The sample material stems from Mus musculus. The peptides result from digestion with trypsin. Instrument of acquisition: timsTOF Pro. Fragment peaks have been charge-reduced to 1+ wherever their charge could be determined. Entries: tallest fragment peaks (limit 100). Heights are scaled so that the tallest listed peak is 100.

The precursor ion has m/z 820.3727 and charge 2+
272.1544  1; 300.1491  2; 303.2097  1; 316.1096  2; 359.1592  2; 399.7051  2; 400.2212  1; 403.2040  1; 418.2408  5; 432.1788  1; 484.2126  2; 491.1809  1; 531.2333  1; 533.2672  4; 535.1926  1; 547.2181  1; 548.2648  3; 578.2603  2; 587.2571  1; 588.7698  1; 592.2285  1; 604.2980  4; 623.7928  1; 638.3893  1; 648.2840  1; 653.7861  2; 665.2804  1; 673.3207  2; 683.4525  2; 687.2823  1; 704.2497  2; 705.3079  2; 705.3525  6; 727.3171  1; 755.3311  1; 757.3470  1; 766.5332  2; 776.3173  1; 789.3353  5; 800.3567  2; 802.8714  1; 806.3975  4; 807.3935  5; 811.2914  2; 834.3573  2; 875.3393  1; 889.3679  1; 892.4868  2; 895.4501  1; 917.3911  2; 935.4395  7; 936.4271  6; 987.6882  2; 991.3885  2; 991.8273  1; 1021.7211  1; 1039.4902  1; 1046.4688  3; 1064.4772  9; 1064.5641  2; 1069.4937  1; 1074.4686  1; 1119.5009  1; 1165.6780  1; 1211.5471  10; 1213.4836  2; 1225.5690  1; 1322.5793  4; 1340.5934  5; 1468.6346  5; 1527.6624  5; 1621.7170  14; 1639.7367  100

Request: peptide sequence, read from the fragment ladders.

The precursor's neutral mass is 1638.731 Da, given m/z 820.3727 and charge 2+.

y ions, from the C-terminus, starting at water plus a proton (19.018):
y2 303.2097: +284.1919 = perhaps K + R (order unknown)
y3 418.2408: +115.0311 = a gap consistent with D
y4 533.2672: +115.0264 = D
y5 604.2980: +71.0308 = A
y6 705.3525: +101.0545 = T
y7 806.3975: +101.0450 = T
y8 935.4395: +129.0420 = E
y9 1064.4772: +129.0377 = E
y10 1211.5471: +147.0699 = F
y11 1340.5934: +129.0463 = E
Gap from the last y ion to MH+: 299.14 = perhaps L/I + W (order unknown)

Here is the b series, read from the N-terminus and starting from a proton (1.007):
b? 705.3079: +704.3006 = a gap of unknown composition
b? 834.3573: +129.0494 = E

These singly charged ions give only part of the sequence: [gap 299.14]EFEETTAD[gap 115.0311][gap 284.1919].

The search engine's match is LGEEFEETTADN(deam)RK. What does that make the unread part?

299.14: LGE, 299.148 by calculation
115.0311: N(deam), 115.027 by calculation
284.1919: RK, 284.196 by calculation
Peptide mass: 1638.737 Da (calculated).

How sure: probable
Alternatives: LGEEFEETTADNR(cit)K - unlikely
Peak assignments (top candidate): 303.2097 -> y2, 418.2408 -> y3, 533.2672 -> y4, 604.2980 -> y5, 705.3079 -> b6, 705.3525 -> y6, 755.3311 -> y13-NH3^2, 806.3975 -> y7, 834.3573 -> b7, 917.3911 -> b8-H2O, 935.4395 -> y8, 1046.4688 -> y9-H2O, 1064.4772 -> y9, 1211.5471 -> y10, 1322.5793 -> y11-H2O, 1340.5934 -> y11, 1639.7367 -> prec